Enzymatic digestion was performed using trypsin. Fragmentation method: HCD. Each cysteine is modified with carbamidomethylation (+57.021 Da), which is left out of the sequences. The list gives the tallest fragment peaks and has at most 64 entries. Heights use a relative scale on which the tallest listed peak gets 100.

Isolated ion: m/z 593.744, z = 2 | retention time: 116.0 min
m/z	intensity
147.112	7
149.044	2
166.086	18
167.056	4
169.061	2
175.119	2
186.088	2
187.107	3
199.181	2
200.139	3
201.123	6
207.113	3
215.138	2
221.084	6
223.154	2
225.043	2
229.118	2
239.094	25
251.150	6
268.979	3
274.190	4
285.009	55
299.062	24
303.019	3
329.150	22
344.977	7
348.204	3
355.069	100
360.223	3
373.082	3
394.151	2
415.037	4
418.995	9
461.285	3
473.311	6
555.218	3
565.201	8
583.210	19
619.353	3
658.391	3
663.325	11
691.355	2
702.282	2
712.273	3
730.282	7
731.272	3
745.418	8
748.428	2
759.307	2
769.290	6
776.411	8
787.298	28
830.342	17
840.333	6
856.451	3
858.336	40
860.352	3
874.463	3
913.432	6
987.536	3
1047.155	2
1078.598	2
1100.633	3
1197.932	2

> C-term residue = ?
Phenylalanine (F)

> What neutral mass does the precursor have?
Neutral mass: 1185.473 Da; formula: (m/z − 1.00728) × 2.

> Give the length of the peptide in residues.
11 residues.

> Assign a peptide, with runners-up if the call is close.
HGDDSAFGAYF (confidence 0.99)

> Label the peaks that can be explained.
y1+ = 166.09, y2+ = 329.15, b8++ = 394.15, a6+ = 555.22, b6-H2O+ = 565.20, b6+ = 583.21, a7+ = 702.28, b7-H2O+ = 712.27, b7+ = 730.28, a8+ = 759.31, b8-H2O+ = 769.29, b8+ = 787.30, a9+ = 830.34, b9-H2O+ = 840.33, b9+ = 858.34

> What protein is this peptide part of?
Major outer membrane protein (B9G79_16175, A0A1Z3NBZ9, Bdellovibrio bacteriovorus), residues 77 to 87.

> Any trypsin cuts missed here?
No, none.

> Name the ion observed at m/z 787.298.
At m/z 787.298 the ion is b8+, which denotes the first 8 residues (HGDDSAFG), charge 1+.